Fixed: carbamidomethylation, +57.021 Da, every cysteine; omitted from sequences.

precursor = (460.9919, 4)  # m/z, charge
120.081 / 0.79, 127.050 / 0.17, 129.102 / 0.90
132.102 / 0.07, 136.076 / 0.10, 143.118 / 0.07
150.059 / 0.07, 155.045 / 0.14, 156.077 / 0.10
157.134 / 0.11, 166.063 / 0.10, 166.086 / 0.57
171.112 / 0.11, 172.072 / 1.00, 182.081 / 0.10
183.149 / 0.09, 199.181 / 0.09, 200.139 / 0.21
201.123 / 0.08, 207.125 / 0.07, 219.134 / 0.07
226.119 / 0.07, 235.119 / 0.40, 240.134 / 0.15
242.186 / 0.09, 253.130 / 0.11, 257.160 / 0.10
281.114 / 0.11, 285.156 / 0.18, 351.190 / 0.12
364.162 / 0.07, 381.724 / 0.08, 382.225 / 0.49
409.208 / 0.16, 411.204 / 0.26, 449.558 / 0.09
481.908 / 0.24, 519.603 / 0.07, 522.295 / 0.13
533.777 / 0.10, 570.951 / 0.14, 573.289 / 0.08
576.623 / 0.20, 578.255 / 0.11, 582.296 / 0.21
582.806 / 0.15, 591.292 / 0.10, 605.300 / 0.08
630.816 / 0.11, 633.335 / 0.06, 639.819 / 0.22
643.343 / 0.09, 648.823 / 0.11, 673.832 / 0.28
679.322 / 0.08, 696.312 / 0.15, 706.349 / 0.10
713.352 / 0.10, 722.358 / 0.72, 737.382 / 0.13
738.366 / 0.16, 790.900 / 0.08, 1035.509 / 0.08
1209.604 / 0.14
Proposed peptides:
#1 IGNLPHEVDKSELKDF (secure)
Elemental formula: C82H129N21O27; Theoretical neutral mass: 1839.9367 Da; Mass error: +1.0 ppm; Matched intensity: 39%; Organism: Homo sapiens; Residues the ladder does not order: E7-K10, S11-E12
Annotation: 120.08 is Imm-F, 143.12 is a_2, 166.09 is y_1, 171.11 is b_2, 257.16 is a_3, 281.11 is y_2, 285.16 is b_3, 364.16 is internal PHE, 409.21 is y_3, 449.56 is y_11^3, 481.91 is y_12^3, 519.60 is y_13^3, 522.30 is y_4, 576.62 is y_15^3, 578.26 is internal PHEVD, 605.30 is y_10^2, 673.83 is y_11^2, 706.35 is internal PHEVDK, 713.35 is y_12-H2O^2, 722.36 is y_12^2, 738.37 is y_6, 1209.60 is y_10

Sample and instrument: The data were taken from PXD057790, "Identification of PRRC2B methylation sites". Sample organism: Homo sapiens. The sample: strain: HEK 293T; extract: chymotrypsin digest. Peptides were produced with chymotrypsin as the protease. MS/MS on Q Exactive, fragmentation by HCD.